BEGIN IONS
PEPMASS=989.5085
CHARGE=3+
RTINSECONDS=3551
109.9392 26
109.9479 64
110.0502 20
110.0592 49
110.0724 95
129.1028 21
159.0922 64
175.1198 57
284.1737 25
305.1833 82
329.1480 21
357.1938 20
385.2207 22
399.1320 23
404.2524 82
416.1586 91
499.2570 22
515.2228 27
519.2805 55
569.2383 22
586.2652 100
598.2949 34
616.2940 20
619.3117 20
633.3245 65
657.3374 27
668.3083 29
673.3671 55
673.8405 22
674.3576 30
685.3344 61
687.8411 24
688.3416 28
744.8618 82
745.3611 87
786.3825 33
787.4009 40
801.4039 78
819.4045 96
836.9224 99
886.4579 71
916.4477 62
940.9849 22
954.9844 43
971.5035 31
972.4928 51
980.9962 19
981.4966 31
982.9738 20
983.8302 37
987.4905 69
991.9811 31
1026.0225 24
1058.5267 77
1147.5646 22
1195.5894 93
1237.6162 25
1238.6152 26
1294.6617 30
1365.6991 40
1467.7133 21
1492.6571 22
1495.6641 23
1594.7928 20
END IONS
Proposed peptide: RYPNQQEHLAHNIAVHAAGADAAIQDR
Match confidence: very likely
Mods: none
Chemical formula: C126H196N44O40
Calculated mass: 2965.4655 Da
Mass error: +12.8 ppm
Backbone bonds with an ion: 11 of 26
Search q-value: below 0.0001
Protein: Peroxisomal catalase (CAT1, O13289)
Species: Candida albicans
Order not shown by the fragments: R1-A10, G19-D21, A22-D26
What each peak is: 110.0724 immonium H | 175.1198 y1 | 329.1480 internal-ADAA | 598.2949 y12^2+ | 619.3117 b10^2+ | 673.3671 y6 | 687.8411 b11^2+ | 688.3416 b11^2+ 13C | 744.8618 b12^2+ | 745.3611 b12^2+ 13C | 801.4039 b13^2+ | 836.9224 b14^2+ | 886.4579 b15^2+ | 916.4477 y9 | 954.9844 b16^2+ | 981.4966 b17-H2O^2+ | 983.8302 parent-NH3^3+ | 987.4905 y10 | 1026.0225 b18^2+ | 1058.5267 y11 | 1147.5646 b21^2+ | 1195.5894 y12 | 1237.6162 b10 | 1238.6152 b10 13C | 1294.6617 y13 | 1365.6991 y14

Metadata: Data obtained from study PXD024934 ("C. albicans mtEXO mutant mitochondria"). The sample comes from Candida albicans. Sample conditions: material: isolated mitochondria; extract: FASP trypsin digest. The proteins were cleaved with trypsin. Spectra were acquired by HCD fragmentation; the instrument was LTQ Orbitrap Elite.